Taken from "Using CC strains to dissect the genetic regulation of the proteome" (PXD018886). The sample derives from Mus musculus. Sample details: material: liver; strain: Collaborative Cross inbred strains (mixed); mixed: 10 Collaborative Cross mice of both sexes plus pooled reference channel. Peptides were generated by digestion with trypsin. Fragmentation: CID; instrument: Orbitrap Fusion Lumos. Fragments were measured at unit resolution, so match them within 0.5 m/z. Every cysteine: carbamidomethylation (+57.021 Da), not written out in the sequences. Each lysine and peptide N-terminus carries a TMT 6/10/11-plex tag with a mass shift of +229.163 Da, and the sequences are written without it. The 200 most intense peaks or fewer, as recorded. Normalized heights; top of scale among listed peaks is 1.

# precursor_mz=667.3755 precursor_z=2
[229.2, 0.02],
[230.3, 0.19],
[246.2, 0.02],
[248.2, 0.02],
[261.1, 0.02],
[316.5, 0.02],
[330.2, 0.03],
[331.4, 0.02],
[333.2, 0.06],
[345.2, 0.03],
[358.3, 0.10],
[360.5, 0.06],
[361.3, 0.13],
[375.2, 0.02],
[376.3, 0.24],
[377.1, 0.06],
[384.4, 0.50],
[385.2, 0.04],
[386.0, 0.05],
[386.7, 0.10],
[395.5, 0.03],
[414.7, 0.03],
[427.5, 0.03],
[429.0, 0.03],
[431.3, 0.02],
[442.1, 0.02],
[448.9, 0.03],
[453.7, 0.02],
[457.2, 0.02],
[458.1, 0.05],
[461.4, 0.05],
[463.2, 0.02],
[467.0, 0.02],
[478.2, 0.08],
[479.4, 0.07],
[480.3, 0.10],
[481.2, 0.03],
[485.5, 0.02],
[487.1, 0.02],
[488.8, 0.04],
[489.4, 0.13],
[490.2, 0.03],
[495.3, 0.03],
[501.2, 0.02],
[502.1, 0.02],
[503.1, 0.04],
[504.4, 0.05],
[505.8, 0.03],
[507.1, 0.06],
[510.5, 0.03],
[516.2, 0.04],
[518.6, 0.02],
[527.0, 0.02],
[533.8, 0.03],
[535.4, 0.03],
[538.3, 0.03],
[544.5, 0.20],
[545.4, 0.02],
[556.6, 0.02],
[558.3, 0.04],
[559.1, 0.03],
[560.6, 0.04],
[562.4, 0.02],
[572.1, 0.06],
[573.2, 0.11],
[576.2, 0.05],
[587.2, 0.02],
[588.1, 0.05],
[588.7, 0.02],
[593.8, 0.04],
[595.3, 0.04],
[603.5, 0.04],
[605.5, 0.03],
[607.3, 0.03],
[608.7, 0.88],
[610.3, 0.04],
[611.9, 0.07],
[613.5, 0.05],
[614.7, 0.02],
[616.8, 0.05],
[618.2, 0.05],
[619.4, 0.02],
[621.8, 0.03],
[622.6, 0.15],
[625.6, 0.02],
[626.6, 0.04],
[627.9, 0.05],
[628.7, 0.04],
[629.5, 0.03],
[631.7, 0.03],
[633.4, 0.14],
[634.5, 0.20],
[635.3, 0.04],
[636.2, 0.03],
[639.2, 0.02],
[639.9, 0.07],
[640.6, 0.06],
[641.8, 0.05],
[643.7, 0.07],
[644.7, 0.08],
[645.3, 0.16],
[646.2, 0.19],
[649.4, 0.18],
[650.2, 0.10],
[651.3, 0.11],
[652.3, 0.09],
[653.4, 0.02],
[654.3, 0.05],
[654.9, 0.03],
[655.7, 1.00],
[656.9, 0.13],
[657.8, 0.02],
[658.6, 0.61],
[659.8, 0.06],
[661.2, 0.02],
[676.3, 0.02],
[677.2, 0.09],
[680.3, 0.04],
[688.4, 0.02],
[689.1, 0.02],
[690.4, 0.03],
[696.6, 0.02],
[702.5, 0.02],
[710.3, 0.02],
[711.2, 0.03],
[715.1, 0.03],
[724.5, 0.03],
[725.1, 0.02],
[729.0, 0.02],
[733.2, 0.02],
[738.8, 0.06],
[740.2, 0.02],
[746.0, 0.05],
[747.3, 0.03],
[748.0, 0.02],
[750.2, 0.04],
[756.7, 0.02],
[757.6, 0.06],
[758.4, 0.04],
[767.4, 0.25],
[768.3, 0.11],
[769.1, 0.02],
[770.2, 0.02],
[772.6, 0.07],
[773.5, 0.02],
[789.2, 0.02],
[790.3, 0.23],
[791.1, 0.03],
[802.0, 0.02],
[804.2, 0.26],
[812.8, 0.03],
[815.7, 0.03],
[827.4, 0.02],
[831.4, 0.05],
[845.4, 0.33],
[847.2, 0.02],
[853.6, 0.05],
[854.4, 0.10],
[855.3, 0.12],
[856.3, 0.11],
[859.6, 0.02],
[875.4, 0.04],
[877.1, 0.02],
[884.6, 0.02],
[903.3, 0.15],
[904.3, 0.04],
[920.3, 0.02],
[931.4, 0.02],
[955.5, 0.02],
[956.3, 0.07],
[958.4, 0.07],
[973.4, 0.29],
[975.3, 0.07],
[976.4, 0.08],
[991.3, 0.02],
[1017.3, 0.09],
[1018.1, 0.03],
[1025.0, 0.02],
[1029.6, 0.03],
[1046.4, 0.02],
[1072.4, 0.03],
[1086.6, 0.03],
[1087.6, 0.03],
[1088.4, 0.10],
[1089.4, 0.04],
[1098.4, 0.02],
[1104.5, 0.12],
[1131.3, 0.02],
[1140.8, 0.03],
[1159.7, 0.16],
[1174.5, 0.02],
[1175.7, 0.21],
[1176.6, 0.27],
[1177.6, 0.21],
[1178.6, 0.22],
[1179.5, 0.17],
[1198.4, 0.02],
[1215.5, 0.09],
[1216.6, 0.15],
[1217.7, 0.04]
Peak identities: 845.4 y8, 973.4 y9, 361.3 b1, 489.4 b2, 576.2 b3, 677.2 b4, 790.3 b5, 903.3 b6, 1017.3 b7, 1088.4 b8, 1159.7 b9, 558.3 b3-H2O, 649.4 a4, 658.6 precursor-H2O++, 791.1 b5 M+1, 904.3 b6 M+1, 1089.4 b8 M+1
Proposed peptide: MQSTLINAAR (almost certain, 99%)
PTMs: only the fixed ones; Calculated mass: 1332.7387 Da; Mass error: -1.7 ppm; Bonds covered: 9 of 9; Protein: DNA mismatch repair protein Msh2 (Msh2, P43247); Position in protein: 492-501; Neutral mass: 1332.736 Da